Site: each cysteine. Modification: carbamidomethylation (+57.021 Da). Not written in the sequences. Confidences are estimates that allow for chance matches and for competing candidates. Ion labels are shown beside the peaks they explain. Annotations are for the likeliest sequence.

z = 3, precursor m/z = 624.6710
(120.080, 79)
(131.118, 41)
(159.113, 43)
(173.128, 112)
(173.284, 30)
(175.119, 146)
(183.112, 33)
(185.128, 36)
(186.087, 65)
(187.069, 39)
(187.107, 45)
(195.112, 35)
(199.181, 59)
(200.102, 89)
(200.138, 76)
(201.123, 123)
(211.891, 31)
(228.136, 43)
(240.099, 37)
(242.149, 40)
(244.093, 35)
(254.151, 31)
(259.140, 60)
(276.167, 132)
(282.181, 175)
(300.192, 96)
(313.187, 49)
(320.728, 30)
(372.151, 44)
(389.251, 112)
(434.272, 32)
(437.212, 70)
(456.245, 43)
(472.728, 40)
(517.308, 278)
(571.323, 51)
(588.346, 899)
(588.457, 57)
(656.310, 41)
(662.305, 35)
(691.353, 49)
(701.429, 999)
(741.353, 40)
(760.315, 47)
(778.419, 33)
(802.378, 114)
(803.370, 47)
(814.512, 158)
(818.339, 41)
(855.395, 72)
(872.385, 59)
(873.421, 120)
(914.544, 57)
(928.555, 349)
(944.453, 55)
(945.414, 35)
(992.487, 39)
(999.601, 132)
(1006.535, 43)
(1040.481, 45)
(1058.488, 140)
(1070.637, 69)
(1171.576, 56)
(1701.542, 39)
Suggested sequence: unknown
Neutral mass: 1870.991 Da

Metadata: Species listed for the study: Legionella pneumophila subsp. pneumophila and Legionella pneumophila subsp. pneumophila str. Philadelphia 1. Experimental condition: strain: Philadelphia 1 (ATCC 33152); extract: StrepXT affinity purification, SDS-PAGE gel band. The digestion used trypsin. The experiment used Orbitrap Exploris 240 as its mass spectrometer.